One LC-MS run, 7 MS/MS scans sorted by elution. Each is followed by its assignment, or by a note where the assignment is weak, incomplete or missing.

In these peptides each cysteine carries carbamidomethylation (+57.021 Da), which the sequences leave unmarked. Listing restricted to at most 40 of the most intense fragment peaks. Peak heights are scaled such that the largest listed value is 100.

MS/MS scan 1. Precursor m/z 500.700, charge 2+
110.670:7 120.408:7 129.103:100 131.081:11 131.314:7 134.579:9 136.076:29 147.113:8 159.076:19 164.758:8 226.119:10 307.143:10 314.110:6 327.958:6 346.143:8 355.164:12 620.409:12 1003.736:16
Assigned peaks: 147.113 = y1 +K | 307.143 = y2 +C | 159.076 = b2 +TG | 129.103 = y1-H2O | 131.081 = a2
ID: TGAGM[Oxidation]MECK (possible); else TGAGMM[Oxidation]ECK (possible)
Localization is not certain.
Precursor neutral mass: 999.385 Da

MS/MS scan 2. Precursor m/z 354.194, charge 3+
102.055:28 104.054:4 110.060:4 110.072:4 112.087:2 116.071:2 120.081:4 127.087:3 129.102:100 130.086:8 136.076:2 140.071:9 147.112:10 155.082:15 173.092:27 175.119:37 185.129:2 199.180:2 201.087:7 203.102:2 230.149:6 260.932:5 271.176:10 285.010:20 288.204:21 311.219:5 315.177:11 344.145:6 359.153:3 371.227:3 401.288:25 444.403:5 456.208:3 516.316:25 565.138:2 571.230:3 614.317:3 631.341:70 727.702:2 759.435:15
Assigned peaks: 175.119 = y1 +R | 288.204 = y2 +I | 401.288 = y3 +I | 516.316 = y4 +D | 631.341 = y5 +D | 759.435 = y6 +K | 201.087 = b2 +AE | 271.176 = y2-NH3 | 614.317 = y5-NH3 | 173.092 = a2 | 230.149 = int. TK | 344.145 = int. DDI | 359.153 = int. KDD | 102.055 = E immonium | 112.087 = R-NH3 immonium
ID: AETKDDIIR (confident)
Cleavages seen: 7 of 8
Precursor neutral mass: 1059.560 Da

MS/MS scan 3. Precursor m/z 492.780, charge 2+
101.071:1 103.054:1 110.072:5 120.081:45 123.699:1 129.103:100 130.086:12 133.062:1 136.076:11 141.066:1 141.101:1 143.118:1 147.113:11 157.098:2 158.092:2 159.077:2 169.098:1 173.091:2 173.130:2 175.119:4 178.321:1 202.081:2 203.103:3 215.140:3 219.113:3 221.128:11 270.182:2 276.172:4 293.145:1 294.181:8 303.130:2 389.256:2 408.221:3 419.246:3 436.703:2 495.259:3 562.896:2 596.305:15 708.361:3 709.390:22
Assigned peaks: 147.113 = y1 +K | 294.181 = y2 +F | 408.221 = y3 +N | 495.259 = y4 +S | 596.305 = y5 +T | 709.390 = y6 +I | 419.246 = y7++ +K | 276.172 = b2 +FK | 389.256 = b3 +I | 129.103 = y1-H2O | 130.086 = y1-NH3 | 202.081 = int. SN | 215.140 = int. IT | 303.130 = int. TSN | 120.081 = F immonium
ID: FKITSNFK (confident)
Cleavages seen: 7 of 7
Precursor neutral mass: 983.545 Da

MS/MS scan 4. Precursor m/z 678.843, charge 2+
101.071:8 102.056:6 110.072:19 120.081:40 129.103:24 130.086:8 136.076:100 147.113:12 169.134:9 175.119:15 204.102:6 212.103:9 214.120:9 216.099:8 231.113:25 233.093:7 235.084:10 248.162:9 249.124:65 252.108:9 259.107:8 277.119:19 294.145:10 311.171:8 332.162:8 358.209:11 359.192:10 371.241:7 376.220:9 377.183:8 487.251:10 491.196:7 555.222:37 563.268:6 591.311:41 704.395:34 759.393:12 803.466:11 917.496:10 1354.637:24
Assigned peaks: 147.113 = y1 +K | 248.162 = y2 +T | 376.220 = y3 +Q | 591.311 = y5 +SQ | 704.395 = y6 +I | 803.466 = y7 +V | 277.119 = b2 +EF | 129.103 = y1-H2O | 130.086 = y1-NH3 | 358.209 = y3-H2O | 359.192 = y3-NH3 | 487.251 = y4-NH3 | 259.107 = b2-H2O | 102.056 = a1 | 249.124 = a2 | 214.120 = int. NV | 216.099 = int. SQ | 377.183 = int. YNV | 101.071 = Q immonium | 120.081 = F immonium | 136.076 = Y immonium
ID: EFYNVISQQTK (confident)
Cleavages seen: 7 of 10
Precursor neutral mass: 1355.671 Da

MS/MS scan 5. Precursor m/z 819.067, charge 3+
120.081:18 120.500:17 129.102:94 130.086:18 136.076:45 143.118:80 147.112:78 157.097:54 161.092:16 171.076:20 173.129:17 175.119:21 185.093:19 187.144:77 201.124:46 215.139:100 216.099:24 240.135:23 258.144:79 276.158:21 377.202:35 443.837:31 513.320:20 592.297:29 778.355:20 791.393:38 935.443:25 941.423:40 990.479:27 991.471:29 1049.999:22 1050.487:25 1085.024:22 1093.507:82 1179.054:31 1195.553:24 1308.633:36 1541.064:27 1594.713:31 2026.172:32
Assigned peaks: 147.112 = y1 +K | 276.158 = y2 +E | 377.202 = y3 +T | 592.297 = y5 +NT | 778.355 = y7 +GE | 941.423 = y8 +Y | 791.393 = y13++ | 1049.999 = y18++ | 1093.507 = y19++ +S | 157.097 = b2 +VG | 130.086 = y1-NH3 | 258.144 = y2-H2O | 990.479 = y17-H2O++ | 129.102 = a2 | 173.129 = int. LS-CO | 201.124 = int. LS | 216.099 = int. NT | 136.076 = Y immonium
ID: VGLSTETADERLEIYGENTTEK (probable)
Cleavages seen: 10 of 21
Precursor neutral mass: 2454.179 Da

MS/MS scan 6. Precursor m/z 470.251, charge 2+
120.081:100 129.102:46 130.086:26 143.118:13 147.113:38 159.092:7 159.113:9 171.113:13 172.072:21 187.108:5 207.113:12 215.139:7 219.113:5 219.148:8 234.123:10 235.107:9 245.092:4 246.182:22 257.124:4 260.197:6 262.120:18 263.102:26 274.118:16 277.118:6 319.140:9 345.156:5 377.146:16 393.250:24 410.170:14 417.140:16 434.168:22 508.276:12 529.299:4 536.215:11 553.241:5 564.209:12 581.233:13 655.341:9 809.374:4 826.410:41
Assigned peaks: 147.113 = y1 +K | 246.182 = y2 +V | 393.250 = y3 +F | 508.276 = y4 +D | 655.341 = y5 +F | 826.410 = y7 +GN | 171.113 = b2 +IG | 129.102 = y1-H2O | 130.086 = y1-NH3 | 143.118 = a2 | 172.072 = int. GN | 234.123 = int. NF-CO | 235.107 = int. FD-CO | 262.120 = int. NF | 263.102 = int. FD | 319.140 = int. GNF | 377.146 = int. NFD | 410.170 = int. FDF | 434.168 = int. GNFD | 120.081 = F immonium
ID: IGNFDFVK (confident)
Cleavages seen: 7 of 7
Precursor neutral mass: 938.487 Da

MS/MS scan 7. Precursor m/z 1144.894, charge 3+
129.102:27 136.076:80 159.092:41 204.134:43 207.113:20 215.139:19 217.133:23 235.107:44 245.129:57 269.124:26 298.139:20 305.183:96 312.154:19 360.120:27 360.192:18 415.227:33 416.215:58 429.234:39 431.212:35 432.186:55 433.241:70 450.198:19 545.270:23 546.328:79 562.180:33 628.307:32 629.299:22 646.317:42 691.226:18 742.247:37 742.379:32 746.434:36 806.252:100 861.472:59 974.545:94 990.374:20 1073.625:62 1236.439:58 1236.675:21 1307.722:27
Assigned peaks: 204.134 = y2 +GK | 305.183 = y3 +T | 433.241 = y4 +Q | 546.328 = y5 +I | 746.434 = y7 +TV | 861.472 = y8 +D | 974.545 = y9 +I | 1073.625 = y10 +V | 1236.675 = y11 +Y | 1307.722 = y12 +A | 235.107 = b2 +YA | 450.198 = b4 +NT | 129.102 = y1-H2O | 415.227 = y4-H2O | 416.215 = y4-NH3 | 432.186 = b4-H2O | 545.270 = b5-H2O | 646.317 = b6-H2O | 207.113 = a2 | 215.139 = int. TI | 217.133 = int. PF-CO | 245.129 = int. PF | 360.120 = int. PDM[Oxidation] | 429.234 = int. VIDT | 562.180 = int. PDM[Oxidation]SD | 691.226 = int. PDM[Oxidation]SDE | 136.076 = Y immonium | 159.092 = W immonium
ID: YANTITLPFWPDM[Oxidation]SDEDIAYVIDTVIQTGK (probable)
Cleavages seen: 12 of 29
Precursor neutral mass: 3431.660 Da

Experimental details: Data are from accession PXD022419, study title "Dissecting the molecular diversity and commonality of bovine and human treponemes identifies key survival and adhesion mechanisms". Experimental condition: material: cell pellet. Enzyme: trypsin. Mass spectrometer: Q Exactive.